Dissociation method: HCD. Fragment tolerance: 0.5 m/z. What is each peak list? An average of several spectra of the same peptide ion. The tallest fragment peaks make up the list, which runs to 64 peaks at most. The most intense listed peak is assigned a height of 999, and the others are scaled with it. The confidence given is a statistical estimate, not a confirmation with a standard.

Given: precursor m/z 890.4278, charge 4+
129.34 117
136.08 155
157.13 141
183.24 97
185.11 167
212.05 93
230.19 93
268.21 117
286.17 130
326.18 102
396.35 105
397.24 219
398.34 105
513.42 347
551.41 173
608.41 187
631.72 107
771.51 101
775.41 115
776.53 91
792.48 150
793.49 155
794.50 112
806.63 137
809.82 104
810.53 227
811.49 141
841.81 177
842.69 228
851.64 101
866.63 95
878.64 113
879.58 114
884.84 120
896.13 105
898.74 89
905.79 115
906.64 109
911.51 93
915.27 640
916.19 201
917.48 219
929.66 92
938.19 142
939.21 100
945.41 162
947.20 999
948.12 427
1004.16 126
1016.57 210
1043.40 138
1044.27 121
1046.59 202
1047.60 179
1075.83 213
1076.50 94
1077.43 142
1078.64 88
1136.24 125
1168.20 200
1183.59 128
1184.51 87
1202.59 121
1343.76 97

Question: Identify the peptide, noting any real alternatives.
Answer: ALTQPNNAPGLFGQGSLPLASGM[Oxidation]HHGSMYGPGSYK, probability 0.95

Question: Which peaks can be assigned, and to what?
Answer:
397.24 y3
551.41 y5
608.41 y6
771.51 y7
1046.59 y10
1183.59 y11
806.63 y15^2
898.74 y17^2
947.20 y18^2
1075.83 y21^2
1168.20 y23^2
917.48 y27^3
185.11 b2
286.17 b3
810.53 b8
938.19 y18-H2O^2
268.21 b3-H2O
396.35 b4-H2O
792.48 b8-H2O
793.49 b8-NH3
157.13 a2
879.58 a9
136.08 immonium Y
811.49 b8 iso1
1184.51 y11 iso1

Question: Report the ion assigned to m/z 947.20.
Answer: m/z 947.20 is due to y18^2, that is, the last 18 residues (PLASGMHHGSMYGPGSYK), charge 2+.

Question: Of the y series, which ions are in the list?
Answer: y3, y5, y6, y7, y10, y11, y15, y17, y18, y21, y23 and y27.

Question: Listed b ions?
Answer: b2, b3 and b8.